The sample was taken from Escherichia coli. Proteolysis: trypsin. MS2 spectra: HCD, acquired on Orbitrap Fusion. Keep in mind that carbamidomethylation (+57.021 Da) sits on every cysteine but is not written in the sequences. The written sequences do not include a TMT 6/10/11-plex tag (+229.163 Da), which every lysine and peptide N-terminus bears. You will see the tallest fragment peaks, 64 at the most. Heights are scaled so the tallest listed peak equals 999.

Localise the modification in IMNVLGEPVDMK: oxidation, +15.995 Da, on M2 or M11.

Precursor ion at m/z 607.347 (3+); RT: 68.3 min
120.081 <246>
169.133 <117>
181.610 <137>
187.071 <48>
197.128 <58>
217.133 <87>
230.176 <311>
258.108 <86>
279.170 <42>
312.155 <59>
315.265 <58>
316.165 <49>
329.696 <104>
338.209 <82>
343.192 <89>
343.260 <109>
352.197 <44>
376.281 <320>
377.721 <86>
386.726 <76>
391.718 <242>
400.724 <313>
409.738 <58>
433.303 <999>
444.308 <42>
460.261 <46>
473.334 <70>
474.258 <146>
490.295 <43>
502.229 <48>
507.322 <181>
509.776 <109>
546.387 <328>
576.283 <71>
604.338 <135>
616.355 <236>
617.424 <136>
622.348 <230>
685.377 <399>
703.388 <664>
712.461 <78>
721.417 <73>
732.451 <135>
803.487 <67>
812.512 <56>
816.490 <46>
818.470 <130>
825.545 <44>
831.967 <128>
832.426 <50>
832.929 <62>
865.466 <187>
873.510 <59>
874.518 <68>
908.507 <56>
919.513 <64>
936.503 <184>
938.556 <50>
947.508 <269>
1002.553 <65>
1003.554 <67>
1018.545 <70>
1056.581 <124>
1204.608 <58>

Site assignment: M2 (IM(ox)NVLGEPVDMK). ion(s): y2 at 507.322, y3 at 622.348 and y6 at 947.508 | fits: M2 | does not fit: M11.

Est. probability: 99%
Explained peaks: 376.281 y1; 507.322 y2; 622.348 y3; 721.417 y4; 818.470 y5; 409.738 y5^2; 947.508 y6; 474.258 y6^2; 343.260 b1; 490.295 b2; 604.338 b3; 816.490 b5; 873.510 b6; 1002.553 b7; 938.556 b7-CH4SO; 315.265 a1; 312.155 int(PVD); 1003.554 b7 isotope